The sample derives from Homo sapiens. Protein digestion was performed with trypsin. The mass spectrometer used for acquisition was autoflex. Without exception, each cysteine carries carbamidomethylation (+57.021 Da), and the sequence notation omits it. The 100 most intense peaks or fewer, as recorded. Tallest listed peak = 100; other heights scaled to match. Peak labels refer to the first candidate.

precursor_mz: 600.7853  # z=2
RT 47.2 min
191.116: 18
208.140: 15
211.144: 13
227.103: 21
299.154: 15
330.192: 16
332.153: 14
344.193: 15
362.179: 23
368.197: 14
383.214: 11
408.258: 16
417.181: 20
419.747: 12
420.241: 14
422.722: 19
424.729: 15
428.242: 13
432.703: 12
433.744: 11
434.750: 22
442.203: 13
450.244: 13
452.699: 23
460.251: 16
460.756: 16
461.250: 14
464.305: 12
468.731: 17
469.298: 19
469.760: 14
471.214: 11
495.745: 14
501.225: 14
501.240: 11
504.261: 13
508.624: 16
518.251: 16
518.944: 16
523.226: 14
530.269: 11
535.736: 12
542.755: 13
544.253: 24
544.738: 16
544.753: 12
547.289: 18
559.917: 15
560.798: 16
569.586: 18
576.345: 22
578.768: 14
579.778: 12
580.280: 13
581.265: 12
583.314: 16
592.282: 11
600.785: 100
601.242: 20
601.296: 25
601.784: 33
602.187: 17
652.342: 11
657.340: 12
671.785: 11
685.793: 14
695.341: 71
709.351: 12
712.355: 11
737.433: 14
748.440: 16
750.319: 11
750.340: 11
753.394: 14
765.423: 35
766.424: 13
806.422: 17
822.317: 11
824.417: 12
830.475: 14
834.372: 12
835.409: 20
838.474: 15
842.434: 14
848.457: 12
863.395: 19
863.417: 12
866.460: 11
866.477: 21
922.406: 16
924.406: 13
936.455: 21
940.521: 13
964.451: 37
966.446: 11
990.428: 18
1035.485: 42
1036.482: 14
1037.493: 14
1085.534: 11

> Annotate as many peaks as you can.
501.240 y4, 695.341 y6 +PP, 990.428 y8 +KS[Phospho], 544.253 y9²⁺ +P, 211.144 b2 +LP, 863.417 b7, 964.451 b8 +T, 1035.485 b9 +A, 518.251 b9²⁺, 580.280 y5-H2O, 535.736 y9-NH3²⁺, 408.258 b4-H3PO4, 765.423 b7-H3PO4, 383.214 b7-H3PO4²⁺, 866.477 b8-H3PO4, 433.744 b8-H3PO4²⁺, 835.409 a7, 936.455 a8, 592.282 parent-NH3²⁺, 600.785 parent²⁺, 750.319 internal PKS[Phospho]PPY, 544.753 y9²⁺+i, 766.424 b7-H3PO4+i, 1036.482 b9+i, 1037.493 b9+2i

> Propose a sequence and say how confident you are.
#1 LPKS[Phospho]PPYTAF, 0.98

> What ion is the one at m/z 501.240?
m/z 501.240 is labelled y4, which refers to the last 4 residues (YTAF), charge 1+.

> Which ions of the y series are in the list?
y4, y6, y8 and y9.